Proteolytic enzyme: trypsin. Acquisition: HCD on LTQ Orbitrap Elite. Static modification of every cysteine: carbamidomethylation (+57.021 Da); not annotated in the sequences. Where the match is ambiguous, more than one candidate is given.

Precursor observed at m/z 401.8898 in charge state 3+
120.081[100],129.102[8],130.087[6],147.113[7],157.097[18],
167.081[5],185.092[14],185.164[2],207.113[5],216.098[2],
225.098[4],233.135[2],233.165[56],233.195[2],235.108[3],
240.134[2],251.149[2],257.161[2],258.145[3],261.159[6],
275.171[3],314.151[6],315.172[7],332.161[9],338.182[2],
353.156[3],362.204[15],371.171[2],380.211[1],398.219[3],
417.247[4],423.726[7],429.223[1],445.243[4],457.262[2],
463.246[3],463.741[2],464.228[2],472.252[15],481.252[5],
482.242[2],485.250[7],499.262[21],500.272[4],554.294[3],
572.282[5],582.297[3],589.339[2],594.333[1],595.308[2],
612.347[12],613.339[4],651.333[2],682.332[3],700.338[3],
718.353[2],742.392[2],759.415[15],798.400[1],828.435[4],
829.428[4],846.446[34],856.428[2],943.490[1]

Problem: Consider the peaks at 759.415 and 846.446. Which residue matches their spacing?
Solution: For a gap of 87.031, the match is serine (S), with residue mass 87.032.

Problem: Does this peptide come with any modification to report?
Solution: None.

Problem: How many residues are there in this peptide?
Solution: Residue count: 10.

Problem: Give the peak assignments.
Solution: y1+ (147.113) | y2+ (275.171) | y3+ (362.204) | y4+ (499.262) | y5+ (612.347) | y6+ (759.415) | y6++ (380.211) | y7+ (846.446) | y7++ (423.726) | y8+ (943.490) | y8++ (472.252) | y8+++ (315.172) | b2+ (261.159) | b4+ (445.243) | y1-H2O+ (129.102) | y1-NH3+ (130.087) | y2-H2O+ (257.161) | y2-NH3+ (258.145) | y4-H2O+ (481.252) | y5-H2O+ (594.333) | y6-NH3+ (742.392) | y7-H2O+ (828.435) | y8-H2O++ (463.246) | y8-NH3++ (463.741) | a2+ (233.165) | a4+ (417.247) | int PS-CO (157.097) | int PS-H2O (167.081) | int PS (185.092) | int SF-CO (207.113) | int SQ (216.098) | int HS (225.098) | int SF (235.108) | int IH (251.149) | int FPS-H2O (314.151) | int FPS (332.161) | int IHS (338.182) | int HSQ (353.156) | int FIH (398.219) | int SFIH (485.250) | imm F (120.081)

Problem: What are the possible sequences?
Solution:
  LFPSFIHSQK	99%